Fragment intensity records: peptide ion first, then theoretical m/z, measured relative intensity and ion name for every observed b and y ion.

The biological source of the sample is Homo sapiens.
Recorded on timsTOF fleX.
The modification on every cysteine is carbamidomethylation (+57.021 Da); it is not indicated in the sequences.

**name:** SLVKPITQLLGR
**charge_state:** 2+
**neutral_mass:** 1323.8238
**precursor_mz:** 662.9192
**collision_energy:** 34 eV
#m/z  intensità  assegnazione
300.19  4116  b3
525.34  2093  b5
586.37  469  y5
638.42  2346  b6
687.41  3139  y6
800.50  2130  y7
897.55  9999  y8
1025.65  2165  y9
1124.71  2888  y10

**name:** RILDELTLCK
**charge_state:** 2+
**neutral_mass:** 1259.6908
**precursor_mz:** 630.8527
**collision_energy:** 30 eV
#m/z  intensità  assegnazione
307.14  6821  y2
498.30  9999  b4
627.35  6235  b5
740.43  6235  b6
763.40  7646  y6
841.48  7529  b7
954.56  6943  b8

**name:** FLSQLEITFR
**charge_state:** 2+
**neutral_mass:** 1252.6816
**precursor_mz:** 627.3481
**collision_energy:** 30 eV
#m/z  intensità  assegnazione
261.16  2654  b2
322.19  1142  y2
348.19  2856  b3
423.24  5141  y3
476.25  3999  b4
536.32  2367  y4
589.33  3632  b5
665.36  9999  y5
718.38  1877  b6
778.45  4816  y6
831.46  2123  b7
906.50  2817  y7
932.51  571  b8
993.54  7182  y8
1106.62  1428  y9

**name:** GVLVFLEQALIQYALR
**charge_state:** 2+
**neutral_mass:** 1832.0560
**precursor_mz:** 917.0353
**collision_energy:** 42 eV
#m/z  intensità  assegnazione
270.18  8188  b3
288.20  6723  y2
359.24  5087  y3
369.25  862  b4
516.32  9999  b5
522.30  4655  y4
629.40  7758  b6
650.36  8964  y5
758.44  2500  b7
763.45  7929  y6
876.53  8188  y7
886.50  4655  b8
947.57  9394  y8
957.54  4914  b9
1070.62  8017  b10
1075.63  8446  y9
1183.71  7070  b11
1204.67  6464  y10
1317.75  6293  y11
1464.82  5517  y12